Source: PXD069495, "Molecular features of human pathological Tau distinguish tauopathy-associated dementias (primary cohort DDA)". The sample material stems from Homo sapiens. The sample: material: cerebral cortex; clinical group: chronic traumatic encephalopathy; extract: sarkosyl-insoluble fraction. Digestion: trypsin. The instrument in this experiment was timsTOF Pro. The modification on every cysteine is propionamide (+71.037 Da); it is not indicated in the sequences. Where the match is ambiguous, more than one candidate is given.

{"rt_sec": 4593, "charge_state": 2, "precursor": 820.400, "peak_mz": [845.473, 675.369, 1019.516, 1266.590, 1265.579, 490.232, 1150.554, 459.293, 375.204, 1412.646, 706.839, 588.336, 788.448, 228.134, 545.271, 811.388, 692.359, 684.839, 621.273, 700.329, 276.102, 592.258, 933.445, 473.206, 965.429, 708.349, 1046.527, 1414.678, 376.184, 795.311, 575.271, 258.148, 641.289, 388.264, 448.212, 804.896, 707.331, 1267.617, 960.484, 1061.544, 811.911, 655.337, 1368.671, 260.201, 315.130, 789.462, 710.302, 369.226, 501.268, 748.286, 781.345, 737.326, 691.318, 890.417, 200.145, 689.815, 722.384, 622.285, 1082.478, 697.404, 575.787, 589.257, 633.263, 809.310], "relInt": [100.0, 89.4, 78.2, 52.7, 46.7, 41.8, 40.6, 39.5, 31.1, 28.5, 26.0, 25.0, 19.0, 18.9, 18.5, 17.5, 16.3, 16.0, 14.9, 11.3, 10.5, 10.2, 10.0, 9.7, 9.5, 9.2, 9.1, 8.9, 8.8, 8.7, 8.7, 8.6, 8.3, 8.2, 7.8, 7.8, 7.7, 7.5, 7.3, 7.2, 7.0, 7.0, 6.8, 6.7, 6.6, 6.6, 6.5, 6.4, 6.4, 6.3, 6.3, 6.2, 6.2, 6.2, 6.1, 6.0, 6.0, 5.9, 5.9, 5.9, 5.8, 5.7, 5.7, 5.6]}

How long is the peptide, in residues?
14 amino acid residues.

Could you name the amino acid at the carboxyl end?
It is lysine (K).

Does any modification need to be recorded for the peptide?
No, none.

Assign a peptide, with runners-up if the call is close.
NLFDMCGISEAQLK
Conf.: 99%

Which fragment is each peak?
228.134 (b_2) | 260.201 (y_2) | 375.204 (b_3) | 376.184 (internal LFD) | 459.293 (y_4) | 473.206 (b_4-NH3) | 490.232 (b_4) | 501.268 (y_9-H2O^2+) | 575.787 (y_10^2+) | 588.336 (y_5) | 621.273 (b_5) | 675.369 (y_6) | 706.839 (y_12^2+) | 788.448 (y_7) | 795.311 (b_6) | 811.388 (parent-H2O^2+) | 845.473 (y_8) | 965.429 (b_8) | 1019.516 (y_9) | 1150.554 (y_10) | 1265.579 (y_11) | 1266.590 (y_11 isotope) | 1412.646 (y_12)